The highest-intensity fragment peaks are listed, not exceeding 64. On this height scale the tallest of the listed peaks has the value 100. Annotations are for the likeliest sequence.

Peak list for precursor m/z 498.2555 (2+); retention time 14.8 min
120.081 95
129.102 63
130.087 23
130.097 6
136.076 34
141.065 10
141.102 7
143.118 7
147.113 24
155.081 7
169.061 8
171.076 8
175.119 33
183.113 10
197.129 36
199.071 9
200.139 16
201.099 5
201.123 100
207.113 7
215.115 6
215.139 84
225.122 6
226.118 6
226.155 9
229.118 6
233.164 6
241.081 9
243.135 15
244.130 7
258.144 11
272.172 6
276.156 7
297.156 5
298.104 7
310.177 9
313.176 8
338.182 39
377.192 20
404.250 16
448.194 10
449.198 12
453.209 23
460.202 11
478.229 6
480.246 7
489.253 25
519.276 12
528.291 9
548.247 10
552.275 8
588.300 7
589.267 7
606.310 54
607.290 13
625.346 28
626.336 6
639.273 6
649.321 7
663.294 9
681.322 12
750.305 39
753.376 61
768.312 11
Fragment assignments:
ion	m/z
y1 +K	147.113
y2 +E	276.156
y3 +K	404.250
y4 +D	519.276
y5 +S	606.310
y6 +F	753.376
y6^2+	377.192
b2 +EL	243.135
y1-18	129.102
y1-17	130.087
y2-18	258.144
y5-18	588.300
b2-18	225.122
a2	215.139
precursor-18^2+	489.253
int. SDKE	460.202
int. FSDK	478.229
immonium F	120.081
Top candidate: ELFSDKEK (50%); or EIFSDKEK (50%)
Mass alone cannot separate the I and L versions.

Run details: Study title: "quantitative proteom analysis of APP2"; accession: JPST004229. The sample material stems from Arabidopsis thaliana. Proteins were subjected to digestion with trypsin. Instrument used: Orbitrap Exploris 480. Fragmentation used: HCD.